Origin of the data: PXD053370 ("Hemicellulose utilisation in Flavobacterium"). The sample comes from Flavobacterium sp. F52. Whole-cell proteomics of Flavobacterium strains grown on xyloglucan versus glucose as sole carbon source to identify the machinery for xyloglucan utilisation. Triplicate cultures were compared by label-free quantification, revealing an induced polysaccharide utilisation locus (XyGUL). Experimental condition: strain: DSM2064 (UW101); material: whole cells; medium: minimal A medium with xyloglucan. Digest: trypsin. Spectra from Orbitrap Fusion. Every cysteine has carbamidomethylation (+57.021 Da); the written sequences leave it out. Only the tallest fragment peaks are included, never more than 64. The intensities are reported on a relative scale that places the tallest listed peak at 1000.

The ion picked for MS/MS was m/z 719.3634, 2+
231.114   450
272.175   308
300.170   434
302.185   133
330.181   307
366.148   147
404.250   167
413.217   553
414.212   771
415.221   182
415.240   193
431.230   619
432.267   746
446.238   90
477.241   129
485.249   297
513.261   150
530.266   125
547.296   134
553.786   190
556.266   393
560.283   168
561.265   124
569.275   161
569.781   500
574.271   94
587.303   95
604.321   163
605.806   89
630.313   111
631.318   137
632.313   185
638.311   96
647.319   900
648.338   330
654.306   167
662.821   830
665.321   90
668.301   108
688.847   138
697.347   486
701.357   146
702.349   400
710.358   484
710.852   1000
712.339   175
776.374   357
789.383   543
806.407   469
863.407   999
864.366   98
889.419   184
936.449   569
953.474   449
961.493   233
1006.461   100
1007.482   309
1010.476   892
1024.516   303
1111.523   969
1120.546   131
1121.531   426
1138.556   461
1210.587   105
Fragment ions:
a2 272.175
b2 300.170
b3 414.212
y3-NH3 415.240
y3 432.267
y8^2 477.241
b4 485.249
y4-NH3 530.266
y4 547.296
y10-NH3^2 561.265
y10^2 569.781
a5 604.321
y5-NH3 631.318
b5 632.313
y5 648.338
y11-NH3^2 654.306
y11^2 662.821
y6-NH3 702.349
precursor-H2O^2 710.358
precursor-NH3^2 710.852
y7-NH3 789.383
y7 806.407
y8-NH3 936.449
y8 953.474
b9 1006.461
y9-NH3 1007.482
y9 1024.516
y10-H2O 1120.546
y10-NH3 1121.531
y10 1138.556
Sequence: LWNAFSATDTRR
Match confidence: confident, 99%
Modifications: none; Molecular formula: C63H96N20O19; Calculated mass: 1436.7161 Da; Share of listed intensity explained: 53%; Bond coverage: 8 of 11; Observed mass: 1436.712 Da